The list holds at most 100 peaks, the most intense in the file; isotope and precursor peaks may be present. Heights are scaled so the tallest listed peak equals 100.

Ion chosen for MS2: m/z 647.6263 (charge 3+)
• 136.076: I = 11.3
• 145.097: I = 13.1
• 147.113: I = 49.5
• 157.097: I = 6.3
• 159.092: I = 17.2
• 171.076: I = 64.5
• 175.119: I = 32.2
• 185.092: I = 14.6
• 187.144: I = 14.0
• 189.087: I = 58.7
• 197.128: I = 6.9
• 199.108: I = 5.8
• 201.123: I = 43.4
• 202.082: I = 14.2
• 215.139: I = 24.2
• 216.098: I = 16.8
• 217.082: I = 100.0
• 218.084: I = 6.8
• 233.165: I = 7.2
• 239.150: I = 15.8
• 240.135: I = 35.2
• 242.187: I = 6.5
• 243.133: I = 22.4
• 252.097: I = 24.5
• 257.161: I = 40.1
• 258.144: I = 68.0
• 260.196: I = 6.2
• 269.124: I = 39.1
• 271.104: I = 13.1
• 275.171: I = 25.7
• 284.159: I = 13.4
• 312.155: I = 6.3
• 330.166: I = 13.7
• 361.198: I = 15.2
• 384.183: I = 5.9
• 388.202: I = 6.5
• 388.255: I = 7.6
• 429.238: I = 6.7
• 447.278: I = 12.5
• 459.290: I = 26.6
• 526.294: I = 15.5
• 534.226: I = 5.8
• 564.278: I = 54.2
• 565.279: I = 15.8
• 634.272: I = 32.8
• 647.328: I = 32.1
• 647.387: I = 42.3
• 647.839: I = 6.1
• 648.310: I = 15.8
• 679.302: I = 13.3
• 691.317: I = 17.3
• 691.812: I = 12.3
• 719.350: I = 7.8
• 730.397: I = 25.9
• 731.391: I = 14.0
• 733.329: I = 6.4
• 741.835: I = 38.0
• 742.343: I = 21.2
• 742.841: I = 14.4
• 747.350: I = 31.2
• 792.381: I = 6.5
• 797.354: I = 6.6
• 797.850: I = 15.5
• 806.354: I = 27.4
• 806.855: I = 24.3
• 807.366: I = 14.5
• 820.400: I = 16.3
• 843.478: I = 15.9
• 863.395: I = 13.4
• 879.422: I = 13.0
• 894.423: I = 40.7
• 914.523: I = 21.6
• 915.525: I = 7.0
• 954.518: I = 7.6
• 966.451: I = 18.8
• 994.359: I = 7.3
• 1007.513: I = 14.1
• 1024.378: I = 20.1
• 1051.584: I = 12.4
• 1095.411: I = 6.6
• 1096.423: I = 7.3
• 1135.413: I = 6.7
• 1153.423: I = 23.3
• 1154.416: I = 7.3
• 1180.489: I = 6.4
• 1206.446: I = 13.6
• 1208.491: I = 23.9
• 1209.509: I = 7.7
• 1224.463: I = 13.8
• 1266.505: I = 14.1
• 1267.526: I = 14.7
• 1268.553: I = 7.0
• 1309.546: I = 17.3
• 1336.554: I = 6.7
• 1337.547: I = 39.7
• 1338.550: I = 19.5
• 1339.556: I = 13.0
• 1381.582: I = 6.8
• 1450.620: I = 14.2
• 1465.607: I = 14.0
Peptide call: TDIETNC[+57.0215]DDRFDALQK - 0.99
Modified residues: carbamidomethylation on C7
Mass error: -0.6 ppm
Intensity explained: 31%
Backbone bonds with an ion: 9 of 15
Order taken from the database: T1-D2, N6-R10, F11-D12
Peak assignments: y(1) at 147.11; a(2) at 189.09; b(2) at 217.08; b(2) iso1 at 218.08; y(2)-18 at 257.16; y(2)-17 at 258.14; y(2) at 275.17; b(3)-18 at 312.16; b(3) at 330.17; y(6)^2+ at 361.20; y(3) at 388.26; y(4) at 459.29; y(11)^2+ at 691.32; y(12)-17^2+ at 733.33; y(12)^2+ at 741.84; y(12)^2+ iso1 at 742.34; y(12)^2+ iso2 at 742.84; y(13)-18^2+ at 797.35; y(13)-17^2+ at 797.85; y(13)^2+ at 806.35; y(13)^2+ iso1 at 806.86
Probably mixed in: DDPSSIDPYER (2+, m/z 647.28): y(1) at 175.12; y(4) at 564.28; y(5) at 679.30; y(7) at 879.42; y(8) at 966.45

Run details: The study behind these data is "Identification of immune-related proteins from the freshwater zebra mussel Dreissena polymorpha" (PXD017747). The sample under study is from Dreissena polymorpha. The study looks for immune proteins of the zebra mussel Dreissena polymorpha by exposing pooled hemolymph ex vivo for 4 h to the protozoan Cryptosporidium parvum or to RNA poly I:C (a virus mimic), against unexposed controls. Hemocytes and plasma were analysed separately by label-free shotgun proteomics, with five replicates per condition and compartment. Peptides were generated by digestion with trypsin. Note that the instrument was Q Exactive HF.